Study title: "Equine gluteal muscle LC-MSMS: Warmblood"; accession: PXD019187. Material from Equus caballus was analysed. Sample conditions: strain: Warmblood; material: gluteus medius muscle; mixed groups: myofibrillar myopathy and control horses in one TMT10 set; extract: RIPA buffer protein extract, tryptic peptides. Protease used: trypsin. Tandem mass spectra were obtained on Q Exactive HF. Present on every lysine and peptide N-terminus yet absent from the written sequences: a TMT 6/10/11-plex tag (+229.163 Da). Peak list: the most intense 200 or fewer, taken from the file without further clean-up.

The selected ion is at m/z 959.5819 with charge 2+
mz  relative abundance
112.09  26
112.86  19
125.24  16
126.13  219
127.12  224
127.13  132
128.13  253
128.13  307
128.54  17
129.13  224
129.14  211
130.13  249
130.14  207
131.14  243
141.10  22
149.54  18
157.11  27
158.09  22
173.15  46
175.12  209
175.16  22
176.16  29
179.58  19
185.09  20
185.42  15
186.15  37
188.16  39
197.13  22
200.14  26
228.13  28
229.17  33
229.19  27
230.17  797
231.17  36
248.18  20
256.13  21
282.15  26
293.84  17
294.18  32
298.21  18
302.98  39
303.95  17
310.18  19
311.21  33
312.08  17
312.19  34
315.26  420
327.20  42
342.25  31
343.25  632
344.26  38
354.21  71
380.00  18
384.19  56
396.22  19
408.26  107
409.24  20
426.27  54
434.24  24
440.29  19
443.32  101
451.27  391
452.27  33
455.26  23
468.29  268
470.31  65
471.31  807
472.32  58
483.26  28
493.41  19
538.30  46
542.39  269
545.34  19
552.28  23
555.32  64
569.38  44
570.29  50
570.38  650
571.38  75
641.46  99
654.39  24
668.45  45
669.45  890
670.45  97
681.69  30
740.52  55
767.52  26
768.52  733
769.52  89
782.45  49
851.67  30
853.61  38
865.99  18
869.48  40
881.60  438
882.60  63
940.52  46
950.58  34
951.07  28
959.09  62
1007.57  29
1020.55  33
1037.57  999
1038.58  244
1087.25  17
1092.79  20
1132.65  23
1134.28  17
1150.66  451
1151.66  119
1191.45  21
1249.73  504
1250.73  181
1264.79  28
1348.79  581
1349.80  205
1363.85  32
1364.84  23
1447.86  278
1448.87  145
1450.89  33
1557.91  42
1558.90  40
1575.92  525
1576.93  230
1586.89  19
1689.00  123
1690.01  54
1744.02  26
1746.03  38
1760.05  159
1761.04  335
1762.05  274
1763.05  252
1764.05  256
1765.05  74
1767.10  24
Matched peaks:
112.09,immonium R-NH3
126.13,tag reporter
127.12,tag reporter
127.13,tag reporter
128.13,tag reporter
128.13,tag reporter
129.13,tag reporter
129.14,tag reporter
130.13,tag reporter
130.14,tag reporter
131.14,tag reporter
157.11,y1-H2O
158.09,y1-NH3
175.12,y1
185.09,int SP
197.13,int PV
200.14,int QV-CO
228.13,int QV
230.17,cleaved tag
231.17,cleaved tag 13C
256.13,int PAS
282.15,int SPP
294.18,int PPV
298.21,int VVV
315.26,a1
327.20,int QVV
343.25,b1
344.26,b1 13C
354.21,y3-NH3
384.19,int PASGA
426.27,int QVVV
443.32,a2
451.27,y4-NH3
452.27,y4-NH3 13C
468.29,y4
471.31,b2
472.32,b2 13C
483.26,int PASGAV
538.30,y5-NH3
542.39,a3
555.32,y5
570.38,b3
571.38,b3 13C
641.46,a4
654.39,y6
669.45,b4
670.45,b4 13C
740.52,a5
768.52,b5
769.52,b5 13C
782.45,y8
853.61,a6
869.48,y9
881.60,b6
882.60,b6 13C
940.52,y10
950.58,precursor-H2O^2
951.07,precursor-NH3^2
1020.55,y11-NH3
1037.57,y11
1038.58,y11 13C
1132.65,y12-H2O
1150.66,y12
1151.66,y12 13C
1249.73,y13
1250.73,y13 13C
1264.79,b11
1348.79,y14
1349.80,y14 13C
1363.85,b12
1447.86,y15
1448.87,y15 13C
1450.89,b13
1557.91,y16-H2O
1575.92,y16
1576.93,y16 13C
Peptide candidates:
* IQVVVLPASGAVSPPVR (prob. 99%)
Modifications: only the fixed ones
Chemical formula: C85[13C]4H153N22[15N]O23
Precursor mass error: -6.3 ppm
Bond coverage: 13 of 16
Protein's organism: Equus caballus
Residues the ladder does not order: G10-A11, P14-V16